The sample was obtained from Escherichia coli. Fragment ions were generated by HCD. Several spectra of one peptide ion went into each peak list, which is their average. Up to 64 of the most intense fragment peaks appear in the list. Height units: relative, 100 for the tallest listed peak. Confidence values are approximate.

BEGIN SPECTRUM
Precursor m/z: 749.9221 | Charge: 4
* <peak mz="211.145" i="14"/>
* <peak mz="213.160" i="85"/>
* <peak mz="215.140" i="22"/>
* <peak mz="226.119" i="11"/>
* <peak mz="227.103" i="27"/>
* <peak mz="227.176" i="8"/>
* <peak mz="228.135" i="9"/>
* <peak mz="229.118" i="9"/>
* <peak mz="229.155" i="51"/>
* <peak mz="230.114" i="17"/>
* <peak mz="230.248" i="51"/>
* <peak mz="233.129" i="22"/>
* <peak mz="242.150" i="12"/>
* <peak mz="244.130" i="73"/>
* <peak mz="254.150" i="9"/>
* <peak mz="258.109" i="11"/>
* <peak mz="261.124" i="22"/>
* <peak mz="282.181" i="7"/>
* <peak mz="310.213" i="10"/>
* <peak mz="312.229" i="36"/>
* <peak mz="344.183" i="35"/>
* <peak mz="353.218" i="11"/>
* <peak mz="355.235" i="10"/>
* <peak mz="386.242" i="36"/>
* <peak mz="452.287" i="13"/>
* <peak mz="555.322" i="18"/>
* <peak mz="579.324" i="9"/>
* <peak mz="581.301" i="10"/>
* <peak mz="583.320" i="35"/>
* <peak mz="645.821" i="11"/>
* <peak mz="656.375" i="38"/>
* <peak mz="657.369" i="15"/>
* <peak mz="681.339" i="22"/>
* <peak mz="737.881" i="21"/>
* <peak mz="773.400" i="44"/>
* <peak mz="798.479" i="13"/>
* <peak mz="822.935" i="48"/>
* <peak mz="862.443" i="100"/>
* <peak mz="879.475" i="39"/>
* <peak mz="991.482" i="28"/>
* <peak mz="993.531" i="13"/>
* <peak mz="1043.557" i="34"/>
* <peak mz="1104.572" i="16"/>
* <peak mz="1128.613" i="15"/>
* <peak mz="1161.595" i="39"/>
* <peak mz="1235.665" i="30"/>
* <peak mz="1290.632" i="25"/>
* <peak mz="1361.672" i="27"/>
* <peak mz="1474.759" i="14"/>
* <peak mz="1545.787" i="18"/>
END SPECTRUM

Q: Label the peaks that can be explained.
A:
mz,ion
579.324,y4
862.443,y7
991.482,y8
1104.572,y9
1161.595,y10
581.301,y10 2+
1290.632,y11
645.821,y11 2+
1361.672,y12
681.339,y12 2+
1474.759,y13
737.881,y13 2+
1545.787,y14
773.400,y14 2+
822.935,y15 2+
879.475,y16 2+
1043.557,y19 2+
1128.613,y21 2+
213.160,b2
312.229,b3
798.479,b9
215.140,int. IT
227.103,int. EP
227.176,int. LL
228.135,int. NL
230.114,int. ASA
242.150,int. AGI
258.109,int. AEG
355.235,int. VALA

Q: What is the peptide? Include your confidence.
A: LVVLSASAGITNLLVALAEGLEPGERFEK (almost certain, 99%)

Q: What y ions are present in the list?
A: y4, y7, y8, y9, y10, y11, y12, y13, y14, y15, y16, y19 and y21.

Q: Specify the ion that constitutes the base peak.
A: The peak at m/z 862.443 is y7: the last 7 residues (PGERFEK), charge 1+.

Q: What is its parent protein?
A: Lysine-sensitive aspartokinase 3 (lysC, P08660), residues 35 to 63.